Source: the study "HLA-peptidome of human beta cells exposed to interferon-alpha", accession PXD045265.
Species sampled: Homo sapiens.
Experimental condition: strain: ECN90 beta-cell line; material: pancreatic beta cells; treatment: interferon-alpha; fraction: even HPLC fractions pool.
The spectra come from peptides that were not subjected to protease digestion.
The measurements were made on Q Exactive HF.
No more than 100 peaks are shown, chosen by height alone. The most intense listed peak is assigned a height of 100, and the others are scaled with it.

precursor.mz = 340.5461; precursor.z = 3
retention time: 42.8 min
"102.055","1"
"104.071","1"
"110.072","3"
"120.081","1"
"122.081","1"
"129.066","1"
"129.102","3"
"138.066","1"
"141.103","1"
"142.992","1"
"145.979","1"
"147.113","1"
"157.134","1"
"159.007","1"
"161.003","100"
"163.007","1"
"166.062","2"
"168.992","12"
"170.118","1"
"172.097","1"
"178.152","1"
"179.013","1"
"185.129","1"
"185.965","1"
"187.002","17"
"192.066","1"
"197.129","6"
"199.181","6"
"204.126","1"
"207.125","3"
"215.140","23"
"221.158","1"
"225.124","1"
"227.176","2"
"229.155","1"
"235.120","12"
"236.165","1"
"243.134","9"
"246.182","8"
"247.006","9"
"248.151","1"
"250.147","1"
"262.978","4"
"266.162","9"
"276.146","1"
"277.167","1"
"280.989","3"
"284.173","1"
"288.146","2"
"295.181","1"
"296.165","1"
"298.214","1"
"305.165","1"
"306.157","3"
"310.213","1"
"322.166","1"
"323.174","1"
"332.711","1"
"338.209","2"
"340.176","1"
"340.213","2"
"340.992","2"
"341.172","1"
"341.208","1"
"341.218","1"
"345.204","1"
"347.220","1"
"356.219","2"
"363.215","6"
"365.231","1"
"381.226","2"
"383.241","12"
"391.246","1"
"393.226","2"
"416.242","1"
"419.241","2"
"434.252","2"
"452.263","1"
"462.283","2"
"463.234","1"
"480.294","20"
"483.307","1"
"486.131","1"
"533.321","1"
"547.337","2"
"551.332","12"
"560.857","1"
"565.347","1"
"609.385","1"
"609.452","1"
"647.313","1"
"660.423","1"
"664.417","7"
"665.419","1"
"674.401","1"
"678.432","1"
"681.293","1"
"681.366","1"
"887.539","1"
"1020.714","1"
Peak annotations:
102.06 → Imm-E
110.07 → Imm-H
215.14 → a2
225.12 → b2-H2O
229.16 → y2-NH3
243.13 → b2
246.18 → y2
298.21 → internal IIA
306.16 → internal APH
332.71 → y6^2+
338.21 → b3-H2O
356.22 → b3
363.22 → internal PHK
365.23 → y3-H2O
383.24 → y3
419.24 → internal IAPH
434.25 → internal APHK
462.28 → y4-H2O
480.29 → y4
551.33 → y5
664.42 → y6
665.42 → y6 13C
Matches:
1. IEIIAPHKV | 99%
Molecular formula: C48H82N12O12
Theoretical neutral mass: 1018.6175 Da
Bonds covered: 6 of 8
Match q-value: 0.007
Taxon: Homo sapiens